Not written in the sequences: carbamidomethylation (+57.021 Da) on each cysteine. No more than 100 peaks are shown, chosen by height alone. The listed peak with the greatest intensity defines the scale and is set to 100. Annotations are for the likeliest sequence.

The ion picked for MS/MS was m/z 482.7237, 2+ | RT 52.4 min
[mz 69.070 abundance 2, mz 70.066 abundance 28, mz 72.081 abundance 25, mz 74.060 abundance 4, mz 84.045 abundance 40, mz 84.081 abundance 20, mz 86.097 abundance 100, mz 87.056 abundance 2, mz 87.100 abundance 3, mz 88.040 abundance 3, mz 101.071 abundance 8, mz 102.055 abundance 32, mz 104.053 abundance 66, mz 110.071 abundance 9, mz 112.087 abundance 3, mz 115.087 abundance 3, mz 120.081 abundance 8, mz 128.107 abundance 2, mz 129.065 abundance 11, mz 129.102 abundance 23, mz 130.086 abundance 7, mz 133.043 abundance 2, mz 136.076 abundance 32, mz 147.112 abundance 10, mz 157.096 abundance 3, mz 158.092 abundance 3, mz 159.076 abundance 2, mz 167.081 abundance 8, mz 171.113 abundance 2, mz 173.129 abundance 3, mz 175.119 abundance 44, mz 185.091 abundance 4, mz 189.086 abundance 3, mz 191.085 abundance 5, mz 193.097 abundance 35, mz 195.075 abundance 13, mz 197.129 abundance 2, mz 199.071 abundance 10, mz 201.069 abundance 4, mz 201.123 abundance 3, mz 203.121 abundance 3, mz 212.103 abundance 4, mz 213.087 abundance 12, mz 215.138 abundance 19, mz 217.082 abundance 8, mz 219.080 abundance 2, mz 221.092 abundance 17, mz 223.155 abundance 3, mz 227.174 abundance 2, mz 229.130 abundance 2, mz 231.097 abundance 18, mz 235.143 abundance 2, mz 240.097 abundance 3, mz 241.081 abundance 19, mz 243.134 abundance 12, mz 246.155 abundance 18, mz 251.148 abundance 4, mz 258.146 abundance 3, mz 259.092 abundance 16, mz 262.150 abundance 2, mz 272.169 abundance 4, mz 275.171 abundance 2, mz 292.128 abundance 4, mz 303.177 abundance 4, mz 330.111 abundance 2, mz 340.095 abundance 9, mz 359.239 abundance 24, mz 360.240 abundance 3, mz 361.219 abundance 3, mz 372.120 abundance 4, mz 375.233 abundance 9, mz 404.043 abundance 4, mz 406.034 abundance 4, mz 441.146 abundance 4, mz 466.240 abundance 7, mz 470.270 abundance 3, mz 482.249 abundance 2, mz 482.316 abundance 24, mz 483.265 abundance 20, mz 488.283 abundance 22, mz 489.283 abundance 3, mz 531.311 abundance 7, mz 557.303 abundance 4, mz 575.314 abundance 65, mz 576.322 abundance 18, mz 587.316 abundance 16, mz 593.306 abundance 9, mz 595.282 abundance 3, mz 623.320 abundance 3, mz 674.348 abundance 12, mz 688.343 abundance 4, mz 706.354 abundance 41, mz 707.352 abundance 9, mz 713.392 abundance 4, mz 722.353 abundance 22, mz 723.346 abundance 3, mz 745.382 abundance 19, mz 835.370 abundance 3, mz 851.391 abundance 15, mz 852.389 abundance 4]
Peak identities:
mz,ion
86.097,imm. L/I
104.053,imm. M
575.314,y5+
175.119,y1+
706.354,y6+
84.045,imm. E-H2O
102.055,a1+
359.239,y3+
488.283,y4+
241.081,b2-H2O+
246.155,y2+
231.097,a2+
576.322,y5+ 13C
259.092,b2+
199.071,SE-H2O internal
707.352,y6+ 13C
217.082,SE internal
191.085,MS-CO internal
201.069,MS-H2O internal
557.303,y5-H2O+
372.120,b3-H2O+
688.343,y6-H2O+
489.283,y4+ 13C
87.100,imm. L/I 13C
158.092,y1-NH3+
189.086,SE-CO internal
360.240,y3+ 13C
112.087,imm. R-NH3
470.270,y4-H2O+
219.080,MS internal
229.130,y2-NH3+
Putative IDs:
#1 EEMSELAR, confident, 99%
Modified residues: none
Formula: C38H65N11O16S
Matched intensity: 51%
Protein: Unconventional myosin-XVIIIa (Myo18a, Q9JMH9)
Taxon: Mus musculus
Precursor neutral mass: 963.433 Da
Order not fixed by the main ion series: none
Further peaks fit a co-eluting peptide: IEETMSVR, charge 2, m/z 482.74; its peaks: b2+ 243.134, y3+ 361.219, y5+ 593.306, y6+ 722.353, y7+ 851.391

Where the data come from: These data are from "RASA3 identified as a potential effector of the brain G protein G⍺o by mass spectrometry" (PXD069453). The material is from Mus musculus. Recorded for this sample: material: whole brain lysate immunoprecipitate; treatment: control IgG IP; extract: gel plug in-gel tryptic digest. Protein digestion was performed with trypsin. Mass spectrometer used: Q Exactive Plus.